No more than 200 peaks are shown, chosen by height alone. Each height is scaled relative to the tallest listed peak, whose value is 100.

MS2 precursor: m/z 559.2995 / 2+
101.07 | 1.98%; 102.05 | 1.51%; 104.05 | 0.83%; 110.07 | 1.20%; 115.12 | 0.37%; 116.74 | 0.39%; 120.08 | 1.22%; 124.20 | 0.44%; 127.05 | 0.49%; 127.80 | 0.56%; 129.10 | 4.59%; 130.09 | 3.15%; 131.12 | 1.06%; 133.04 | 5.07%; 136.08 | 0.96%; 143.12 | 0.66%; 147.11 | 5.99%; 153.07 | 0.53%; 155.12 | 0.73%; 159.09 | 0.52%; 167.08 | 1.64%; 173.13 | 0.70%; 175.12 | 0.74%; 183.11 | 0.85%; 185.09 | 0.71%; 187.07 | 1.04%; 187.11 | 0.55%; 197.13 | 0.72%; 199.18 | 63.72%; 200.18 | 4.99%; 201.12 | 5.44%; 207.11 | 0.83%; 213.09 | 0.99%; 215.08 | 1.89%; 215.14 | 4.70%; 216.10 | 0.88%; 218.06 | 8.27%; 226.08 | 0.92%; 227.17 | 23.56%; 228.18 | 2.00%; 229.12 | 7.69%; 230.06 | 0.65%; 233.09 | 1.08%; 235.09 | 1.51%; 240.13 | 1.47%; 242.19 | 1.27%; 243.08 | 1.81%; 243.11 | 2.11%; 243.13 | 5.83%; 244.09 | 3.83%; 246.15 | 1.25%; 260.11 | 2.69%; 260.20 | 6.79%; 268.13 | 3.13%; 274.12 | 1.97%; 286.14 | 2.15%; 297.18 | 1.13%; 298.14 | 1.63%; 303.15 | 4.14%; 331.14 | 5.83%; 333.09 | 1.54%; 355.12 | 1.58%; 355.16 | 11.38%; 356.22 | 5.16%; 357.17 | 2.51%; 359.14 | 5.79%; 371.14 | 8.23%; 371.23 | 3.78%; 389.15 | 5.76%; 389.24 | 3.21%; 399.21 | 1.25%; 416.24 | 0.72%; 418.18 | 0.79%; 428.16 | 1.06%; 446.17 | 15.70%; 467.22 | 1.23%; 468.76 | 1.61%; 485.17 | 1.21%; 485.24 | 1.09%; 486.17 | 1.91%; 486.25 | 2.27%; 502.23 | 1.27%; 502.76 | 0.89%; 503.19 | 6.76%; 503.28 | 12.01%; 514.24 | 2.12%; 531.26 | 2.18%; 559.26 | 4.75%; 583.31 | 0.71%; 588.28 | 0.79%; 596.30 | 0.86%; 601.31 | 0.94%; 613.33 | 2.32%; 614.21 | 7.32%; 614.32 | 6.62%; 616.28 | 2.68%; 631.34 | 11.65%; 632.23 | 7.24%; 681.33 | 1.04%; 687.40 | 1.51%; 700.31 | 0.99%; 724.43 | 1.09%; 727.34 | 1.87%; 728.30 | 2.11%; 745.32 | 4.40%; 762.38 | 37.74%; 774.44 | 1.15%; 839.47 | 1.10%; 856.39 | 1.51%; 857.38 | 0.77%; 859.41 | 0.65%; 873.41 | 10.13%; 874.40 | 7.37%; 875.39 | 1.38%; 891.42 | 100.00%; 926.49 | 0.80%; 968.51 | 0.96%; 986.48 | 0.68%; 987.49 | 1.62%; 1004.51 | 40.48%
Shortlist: {"ILEMQNELK": 0.99}
Formula: C48H84N12O16S | Calculated mass: 1116.5849 Da | Backbone bonds with an ion: 8 of 8 | Measured neutral mass: 1116.584 Da | Order not fixed by the main ion series: none
Explained peaks:
* 147.11 = y1
* 260.20 = y2
* 389.24 = y3
* 503.28 = y4
* 631.34 = y5
* 762.38 = y6
* 891.42 = y7
* 1004.51 = y8
* 502.76 = y8^2
* 227.17 = b2
* 356.22 = b3
* 129.10 = y1-H2O
* 130.09 = y1-NH3
* 242.19 = y2-H2O
* 371.23 = y3-H2O
* 486.25 = y4-NH3
* 613.33 = y5-H2O
* 873.41 = y7-H2O
* 987.49 = y8-NH3
* 199.18 = a2
* 215.14 = int LE-CO
* 216.10 = int NE-CO
* 226.08 = int NE-H2O
* 243.11 = int QN
* 243.13 = int LE
* 244.09 = int NE
* 260.11 = int MQ
* 357.17 = int NEL
* 389.15 = int EMQ
* 502.23 = int LEMQ
* 503.19 = int EMQN
* 101.07 = immonium Q
* 102.05 = immonium E
* 104.05 = immonium M
* 200.18 = a2 M+1
* 228.18 = b2 M+1

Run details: Proteins were proteolysed with trypsin. The mass spectrometer used for acquisition was Orbitrap Fusion Lumos.